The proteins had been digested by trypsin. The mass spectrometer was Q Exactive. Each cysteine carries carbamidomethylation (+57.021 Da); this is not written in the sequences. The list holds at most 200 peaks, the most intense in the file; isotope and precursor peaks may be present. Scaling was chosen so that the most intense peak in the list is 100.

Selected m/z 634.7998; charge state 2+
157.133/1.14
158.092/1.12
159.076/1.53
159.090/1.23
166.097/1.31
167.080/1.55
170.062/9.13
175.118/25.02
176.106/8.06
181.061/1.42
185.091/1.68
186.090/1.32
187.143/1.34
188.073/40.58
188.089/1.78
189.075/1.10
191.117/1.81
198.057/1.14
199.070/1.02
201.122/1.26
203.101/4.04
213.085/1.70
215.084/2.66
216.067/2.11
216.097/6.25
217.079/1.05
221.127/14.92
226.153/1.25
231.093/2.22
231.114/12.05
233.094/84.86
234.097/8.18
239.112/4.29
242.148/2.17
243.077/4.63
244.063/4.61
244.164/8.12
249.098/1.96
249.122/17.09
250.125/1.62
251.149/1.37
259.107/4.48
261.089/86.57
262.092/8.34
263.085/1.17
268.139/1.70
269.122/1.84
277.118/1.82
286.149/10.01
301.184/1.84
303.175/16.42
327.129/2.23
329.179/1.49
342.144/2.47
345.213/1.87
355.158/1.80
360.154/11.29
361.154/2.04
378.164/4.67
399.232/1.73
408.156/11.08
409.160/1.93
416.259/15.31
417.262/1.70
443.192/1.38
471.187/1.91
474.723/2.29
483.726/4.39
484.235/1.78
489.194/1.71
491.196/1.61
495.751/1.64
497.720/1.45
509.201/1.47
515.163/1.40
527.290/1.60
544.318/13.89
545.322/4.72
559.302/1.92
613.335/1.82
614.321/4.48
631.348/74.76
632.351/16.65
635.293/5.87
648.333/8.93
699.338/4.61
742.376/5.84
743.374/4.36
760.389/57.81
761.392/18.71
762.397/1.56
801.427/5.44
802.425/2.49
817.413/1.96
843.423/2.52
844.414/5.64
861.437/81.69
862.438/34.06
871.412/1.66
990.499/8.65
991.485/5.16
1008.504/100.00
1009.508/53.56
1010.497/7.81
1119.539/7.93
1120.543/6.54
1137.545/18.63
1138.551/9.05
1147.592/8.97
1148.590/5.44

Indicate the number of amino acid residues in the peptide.
The peptide is 10 residues long.

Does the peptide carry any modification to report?
No, there is none to report.

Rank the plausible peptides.
MEFTETQINR, 99%

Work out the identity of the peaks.
158.092 y1-17, 175.118 y1, 221.127 int. FT-28, 233.094 a2, 234.097 a2 13C, 242.148 int. QI, 243.077 b2-18, 249.122 int. FT, 250.125 int. FT 13C, 259.107 int. EF-18, 261.089 b2, 262.092 b2 13C, 277.118 int. EF, 360.154 int. EFT-18, 361.154 int. EFT-18 13C, 378.164 int. EFT, 408.156 b3, 409.160 b3 13C, 491.196 b4-18, 495.751 y8-18^2, 509.201 b4, 613.335 y5-18, 614.321 y5-17, 631.348 y5, 632.351 y5 13C, 742.376 y6-18, 743.374 y6-18 13C, 760.389 y6, 761.392 y6 13C, 762.397 y6 13C2, 843.423 y7-18, 844.414 y7-17, 861.437 y7, 862.438 y7 13C, 990.499 y8-18, 991.485 y8-17, 1008.504 y8, 1009.508 y8 13C, 1119.539 y9-18, 1120.543 y9-18 13C, 1137.545 y9, 1138.551 y9 13C

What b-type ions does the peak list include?
b2, b3 and b4.